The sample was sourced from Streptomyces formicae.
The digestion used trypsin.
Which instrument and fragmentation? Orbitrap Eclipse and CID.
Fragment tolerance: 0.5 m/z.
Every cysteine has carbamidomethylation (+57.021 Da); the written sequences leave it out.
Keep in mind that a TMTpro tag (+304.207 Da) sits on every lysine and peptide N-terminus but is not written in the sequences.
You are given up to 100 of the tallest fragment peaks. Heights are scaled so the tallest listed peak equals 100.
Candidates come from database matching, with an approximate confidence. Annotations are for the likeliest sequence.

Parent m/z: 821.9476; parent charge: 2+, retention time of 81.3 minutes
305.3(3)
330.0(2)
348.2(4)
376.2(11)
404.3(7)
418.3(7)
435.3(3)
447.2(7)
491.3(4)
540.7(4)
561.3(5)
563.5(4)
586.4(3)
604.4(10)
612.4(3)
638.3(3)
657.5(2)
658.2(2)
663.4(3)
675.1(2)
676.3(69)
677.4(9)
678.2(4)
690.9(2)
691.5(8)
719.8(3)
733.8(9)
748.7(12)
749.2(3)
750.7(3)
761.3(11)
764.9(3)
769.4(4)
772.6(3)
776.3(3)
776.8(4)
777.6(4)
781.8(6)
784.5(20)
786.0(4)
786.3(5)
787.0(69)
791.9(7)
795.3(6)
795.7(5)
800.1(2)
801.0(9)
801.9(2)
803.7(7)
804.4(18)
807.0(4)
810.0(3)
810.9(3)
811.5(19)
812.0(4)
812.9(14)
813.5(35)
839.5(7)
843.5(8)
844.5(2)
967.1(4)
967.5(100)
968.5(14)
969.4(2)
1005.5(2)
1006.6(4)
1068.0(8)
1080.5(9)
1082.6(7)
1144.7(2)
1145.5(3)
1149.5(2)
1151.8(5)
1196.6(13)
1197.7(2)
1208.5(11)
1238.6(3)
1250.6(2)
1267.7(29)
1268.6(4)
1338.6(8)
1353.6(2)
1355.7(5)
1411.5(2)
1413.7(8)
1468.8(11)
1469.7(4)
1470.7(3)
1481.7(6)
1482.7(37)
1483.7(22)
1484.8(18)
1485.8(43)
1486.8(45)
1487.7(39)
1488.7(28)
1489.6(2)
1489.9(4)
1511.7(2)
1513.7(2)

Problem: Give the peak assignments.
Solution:
a1	348.2
b1	376.2
y3-NH3	418.3
y3	435.3
b2	447.2
b3	561.3
y5 or b4	676.3
b6-H2O	786.3
b6	804.4
precursor-H2O^2	812.9
y6	839.5
y8	967.5
y8 isotope	968.5
b8	1080.5
y9	1082.6
y10	1196.6
y10 isotope	1197.7
b9	1208.5
y11-NH3	1250.6
y11	1267.7
y11 isotope	1268.6
b10-NH3	1338.6
b10	1355.7
b11	1468.8
b11 isotope	1469.7

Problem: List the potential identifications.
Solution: AANDGAYLQFLR (99%)

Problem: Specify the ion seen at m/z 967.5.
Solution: The signal at m/z 967.5 corresponds to y8, namely the last 8 residues (GAYLQFLR), charge 1+.

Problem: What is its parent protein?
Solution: Cupin domain-containing protein (J4032_36365, A0ABY3WU81), residues 14 to 25; number of other genes with the same peptide: 1.

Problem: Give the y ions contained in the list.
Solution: y3, y6, y8, y9, y10 and y11.

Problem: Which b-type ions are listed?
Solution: b1, b2, b3, b6, b8, b9, b10 and b11.